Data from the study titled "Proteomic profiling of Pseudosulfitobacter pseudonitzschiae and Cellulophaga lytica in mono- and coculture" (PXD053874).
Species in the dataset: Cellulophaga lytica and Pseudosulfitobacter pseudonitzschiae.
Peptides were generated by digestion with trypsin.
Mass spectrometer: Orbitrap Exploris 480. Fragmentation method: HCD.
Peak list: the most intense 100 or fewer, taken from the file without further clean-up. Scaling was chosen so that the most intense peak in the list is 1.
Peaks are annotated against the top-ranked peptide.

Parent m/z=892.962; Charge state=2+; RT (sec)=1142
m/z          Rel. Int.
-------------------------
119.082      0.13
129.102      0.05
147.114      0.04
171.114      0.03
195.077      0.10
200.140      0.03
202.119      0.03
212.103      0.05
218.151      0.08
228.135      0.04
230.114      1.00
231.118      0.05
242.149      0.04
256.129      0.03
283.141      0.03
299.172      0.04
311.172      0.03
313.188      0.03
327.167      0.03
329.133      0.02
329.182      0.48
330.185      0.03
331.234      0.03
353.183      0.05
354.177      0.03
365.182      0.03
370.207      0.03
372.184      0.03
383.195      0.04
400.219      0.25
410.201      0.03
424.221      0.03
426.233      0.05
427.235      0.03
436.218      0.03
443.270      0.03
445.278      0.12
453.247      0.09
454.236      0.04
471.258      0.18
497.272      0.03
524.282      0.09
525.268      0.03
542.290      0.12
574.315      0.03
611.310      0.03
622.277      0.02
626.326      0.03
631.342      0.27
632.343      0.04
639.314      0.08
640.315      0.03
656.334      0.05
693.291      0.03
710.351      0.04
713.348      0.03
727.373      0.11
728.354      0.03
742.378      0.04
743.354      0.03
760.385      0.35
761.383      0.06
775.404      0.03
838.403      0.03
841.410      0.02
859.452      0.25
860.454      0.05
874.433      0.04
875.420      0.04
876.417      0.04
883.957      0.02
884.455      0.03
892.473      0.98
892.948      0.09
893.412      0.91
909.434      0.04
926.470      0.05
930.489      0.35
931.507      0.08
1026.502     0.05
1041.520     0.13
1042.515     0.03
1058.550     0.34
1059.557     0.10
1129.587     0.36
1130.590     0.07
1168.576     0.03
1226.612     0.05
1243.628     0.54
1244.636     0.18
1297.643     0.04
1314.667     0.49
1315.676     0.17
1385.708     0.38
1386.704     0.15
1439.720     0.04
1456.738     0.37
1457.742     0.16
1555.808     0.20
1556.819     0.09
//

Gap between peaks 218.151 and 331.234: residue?
Difference 113.083, in line with leucine or isoleucine (L/I) (residue mass 113.084).

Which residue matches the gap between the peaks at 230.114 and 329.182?
The difference is 99.068, which corresponds to valine (V), residue mass 99.068.

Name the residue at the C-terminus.
Lysine (K).

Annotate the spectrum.
y1-H2O 129.102
y1 147.114
internal VA 171.114
y2-H2O 200.140
a2 202.119
b2-H2O 212.103
y2 218.151
internal QV 228.135
b2 230.114
b2 13C 231.118
internal VAA 242.149
internal QVA 299.172
b3-H2O 311.172
internal VAAA 313.188
b3 329.182
b3 13C 330.185
y3 331.234
internal QVAA 370.207
b4-NH3 383.195
b4 400.219
y4 445.278
b5-H2O 453.247
b5 471.258
b6-H2O 524.282
b6-NH3 525.268
b6 542.290
y5 574.315
y6 631.342
y6 13C 632.343
b7-NH3 639.314
b7-NH3 13C 640.315
b7 656.334
b8-NH3 710.351
b8 727.373
y7-H2O 742.378
y7-NH3 743.354
y7 760.385
y7 13C 761.383
b9-NH3 838.403
y8 859.452
y8 13C 860.454
prec-H2O(2+) 883.957
prec-NH3(2+) 884.455
b10 926.470
y9 930.489
y10-NH3 1041.520
y10-NH3 13C 1042.515
y10 1058.550
y10 13C 1059.557
y11 1129.587
y11 13C 1130.590
y12-NH3 1226.612
y12 1243.628
y12 13C 1244.636
y13-NH3 1297.643
y13 1314.667
y13 13C 1315.676
y14 1385.708
y14 13C 1386.704
y15-NH3 1439.720
y15 1456.738
y15 13C 1457.742
y16 1555.808
y16 13C 1556.819

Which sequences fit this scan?
TQVAAANAQAVEGENIAK (prob. 99%)

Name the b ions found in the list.
b2, b3, b4, b5, b6, b7, b8 and b10.

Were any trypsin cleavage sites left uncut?
There are none.

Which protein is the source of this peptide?
Band 7 protein (Celly_1033, F0REQ7, Cellulophaga lytica), residues 234 to 251.

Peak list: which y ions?
y1, y2, y3, y4, y5, y6, y7, y8, y9, y10, y11, y12, y13, y14, y15 and y16.